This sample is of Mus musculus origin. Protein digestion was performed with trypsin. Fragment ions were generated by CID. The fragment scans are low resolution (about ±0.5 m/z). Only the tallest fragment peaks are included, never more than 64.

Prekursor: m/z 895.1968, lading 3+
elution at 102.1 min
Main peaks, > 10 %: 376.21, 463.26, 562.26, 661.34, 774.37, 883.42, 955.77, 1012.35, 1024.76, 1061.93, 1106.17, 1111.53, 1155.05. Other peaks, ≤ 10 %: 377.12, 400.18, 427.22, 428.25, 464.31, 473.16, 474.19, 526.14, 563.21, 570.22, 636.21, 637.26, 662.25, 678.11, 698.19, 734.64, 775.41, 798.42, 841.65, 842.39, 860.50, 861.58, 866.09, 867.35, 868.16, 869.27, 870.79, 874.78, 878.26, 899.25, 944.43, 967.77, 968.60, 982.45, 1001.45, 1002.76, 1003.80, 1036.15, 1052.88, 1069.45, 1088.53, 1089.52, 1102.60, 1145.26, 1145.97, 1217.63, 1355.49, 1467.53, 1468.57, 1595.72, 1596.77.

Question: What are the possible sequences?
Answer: (tmt)-AVGIQGNLSGDLLQSGGLLVVSK(tmt) (confidence 99%)

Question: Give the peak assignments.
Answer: [(376.21, "y1+"), (377.12, "y1+ isotope"), (400.18, "b2+"), (463.26, "y2+"), (464.31, "y2+ isotope"), (562.26, "y3+"), (563.21, "y3+ isotope"), (570.22, "b4+"), (661.34, "y4+"), (662.25, "y4+ isotope"), (774.37, "y5+"), (775.41, "y5+ isotope"), (798.42, "b14++"), (869.27, "b7+"), (955.77, "b18++"), (982.45, "b8+"), (1001.45, "y8+"), (1012.35, "b19++"), (1061.93, "b20++"), (1069.45, "b9+"), (1088.53, "y9+"), (1089.52, "y9+ isotope"), (1111.53, "b21++"), (1155.05, "b22++"), (1595.72, "b14+"), (1596.77, "b14+ isotope")]

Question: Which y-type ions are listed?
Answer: y1, y2, y3, y4, y5, y8 and y9.

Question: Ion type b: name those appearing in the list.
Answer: b2, b4, b7, b8, b9, b14, b18, b19, b20, b21 and b22.